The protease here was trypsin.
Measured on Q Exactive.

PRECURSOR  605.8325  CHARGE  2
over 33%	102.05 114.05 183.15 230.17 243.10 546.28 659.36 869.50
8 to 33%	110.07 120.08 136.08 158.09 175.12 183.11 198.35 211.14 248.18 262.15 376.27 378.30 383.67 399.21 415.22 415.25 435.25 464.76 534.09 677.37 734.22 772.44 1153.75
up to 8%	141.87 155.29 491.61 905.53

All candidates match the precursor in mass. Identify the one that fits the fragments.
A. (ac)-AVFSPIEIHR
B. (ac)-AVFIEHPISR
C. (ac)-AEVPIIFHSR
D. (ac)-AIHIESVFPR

Answer: C
b and y ions that find a matching peak: 2 for A, 3 for B, 10 for C and 2 for D.

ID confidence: confident
Ion assignments: 869.50 y7, 243.10 b2, 102.05 imm. E, 114.05 b1, 183.15 int PI-CO, 659.36 y5, 546.28 y4, 110.07 imm. H, 211.14 int PI, 399.21 y3, 175.12 y1, 772.44 y6, 120.08 imm. F, 435.25 y7^2, 158.09 y1-NH3, 262.15 y2